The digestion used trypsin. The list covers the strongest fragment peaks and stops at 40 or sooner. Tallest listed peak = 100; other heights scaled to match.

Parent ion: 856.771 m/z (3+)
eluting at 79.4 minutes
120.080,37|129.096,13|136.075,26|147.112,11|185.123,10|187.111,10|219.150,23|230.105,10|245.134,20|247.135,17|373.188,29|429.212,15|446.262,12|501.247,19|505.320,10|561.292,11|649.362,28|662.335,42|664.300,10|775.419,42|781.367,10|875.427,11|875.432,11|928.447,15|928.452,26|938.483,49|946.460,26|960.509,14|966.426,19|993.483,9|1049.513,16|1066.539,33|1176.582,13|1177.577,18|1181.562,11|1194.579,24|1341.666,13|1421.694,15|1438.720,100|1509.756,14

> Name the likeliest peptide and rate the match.
FVANDVQTALAPFQQYITDAEVK
ID confidence: 0.99

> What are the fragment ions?
imm. F = 120.08 | imm. Y = 136.08 | y1 = 147.11 | a2 = 219.15 | int(PFQ) = 373.19 | y4 = 446.26 | int(PFQQ) = 501.25 | y5 = 561.29 | y6 = 662.34 | y7 = 775.42 | b8 = 875.43 | b9-H2O = 928.45 | y8 = 938.48 | b9 = 946.46 | y9-NH3 = 1049.51 | y9 = 1066.54 | y10-H2O = 1176.58 | y10-NH3 = 1177.58 | y11 = 1341.67 | y12-NH3 = 1421.69 | y12 = 1438.72 | y13 = 1509.76